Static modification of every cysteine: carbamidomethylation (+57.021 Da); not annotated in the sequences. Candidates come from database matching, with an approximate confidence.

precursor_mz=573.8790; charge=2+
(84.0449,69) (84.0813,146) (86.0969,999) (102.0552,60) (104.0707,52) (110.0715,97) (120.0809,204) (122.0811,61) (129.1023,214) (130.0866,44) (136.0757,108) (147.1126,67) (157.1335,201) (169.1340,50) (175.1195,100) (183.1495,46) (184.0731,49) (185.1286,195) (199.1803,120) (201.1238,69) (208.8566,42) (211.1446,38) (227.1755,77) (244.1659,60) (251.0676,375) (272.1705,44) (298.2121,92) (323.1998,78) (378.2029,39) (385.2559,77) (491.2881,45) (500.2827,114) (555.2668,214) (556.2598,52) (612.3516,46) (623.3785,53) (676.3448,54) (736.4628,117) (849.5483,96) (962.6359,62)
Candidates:
  ALLLLTYLVK, secure
Chemical formula: C57H99N11O13 | Bonds covered: 5 of 9
Interpreted peaks: immonium K-NH3 84.0813 | immonium L/I 86.0969 | y1-H2O 129.1023 | y1-NH3 130.0866 | immonium Y 136.0757 | y1 147.1126 | a2 157.1335 | b2 185.1286 | internal LL-CO 199.1803 | internal LL 227.1755 | b3 298.2121 | internal LTY 378.2029 | internal LLTY 491.2881 | y5 623.3785 | y6 736.4628 | y7 849.5483 | y8 962.6359

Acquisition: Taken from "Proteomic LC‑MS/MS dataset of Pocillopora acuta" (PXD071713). Species of origin: Pocillopora acuta. The study asks which coral proteins change at the onset of metamorphosis, from swimming planula to the metamorphosis-committed settler (stage 4). Pools of larvae from distinct brooding Pocillopora acuta parent colonies were sampled at both stages to consider maternal carry-over effects. Recorded for this sample: material: whole larvae (pool of 10); time: planula larva. The peptides result from digestion with trypsin. Note that the data were acquired on Q Exactive HF with HCD fragmentation.